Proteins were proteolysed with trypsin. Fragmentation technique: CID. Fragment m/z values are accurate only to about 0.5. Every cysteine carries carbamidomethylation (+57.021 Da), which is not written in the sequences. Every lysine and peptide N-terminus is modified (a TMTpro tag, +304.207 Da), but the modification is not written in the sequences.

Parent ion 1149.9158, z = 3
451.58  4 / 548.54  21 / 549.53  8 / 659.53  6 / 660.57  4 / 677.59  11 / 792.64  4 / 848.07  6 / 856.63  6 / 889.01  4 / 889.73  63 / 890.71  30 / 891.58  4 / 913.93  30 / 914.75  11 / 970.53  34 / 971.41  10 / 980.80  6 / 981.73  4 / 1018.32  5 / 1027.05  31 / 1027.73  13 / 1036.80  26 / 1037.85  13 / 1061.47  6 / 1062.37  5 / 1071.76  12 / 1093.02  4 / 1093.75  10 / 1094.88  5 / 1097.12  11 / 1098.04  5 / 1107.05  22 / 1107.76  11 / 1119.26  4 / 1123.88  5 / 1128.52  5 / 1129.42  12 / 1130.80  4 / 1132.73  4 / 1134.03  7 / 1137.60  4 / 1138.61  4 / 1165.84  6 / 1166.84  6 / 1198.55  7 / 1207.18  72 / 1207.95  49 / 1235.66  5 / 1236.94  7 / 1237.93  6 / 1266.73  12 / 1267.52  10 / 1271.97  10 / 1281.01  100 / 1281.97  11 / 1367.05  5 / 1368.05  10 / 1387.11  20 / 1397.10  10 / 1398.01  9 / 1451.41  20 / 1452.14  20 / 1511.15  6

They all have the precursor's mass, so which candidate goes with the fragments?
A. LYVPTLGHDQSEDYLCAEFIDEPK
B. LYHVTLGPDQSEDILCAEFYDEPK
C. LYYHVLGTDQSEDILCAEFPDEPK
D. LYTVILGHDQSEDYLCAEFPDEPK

Answer: C, LYYHVLGTDQSEDILCAEFPDEPK.

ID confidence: 0.99
Annotated peaks: {"451.58": "y1", "548.54": "y2", "677.59": "y3", "792.64": "y4", "889.73": "y5", "1036.80": "y6", "1165.84": "y7", "980.80": "b5", "1093.75": "b6", "913.93": "b13(2+)", "659.53": "y3-H2O", "1132.73": "b7-H2O", "549.53": "y2 isotope", "890.71": "y5 isotope", "981.73": "b5 isotope", "1037.85": "y6 isotope", "1094.88": "b6 isotope"}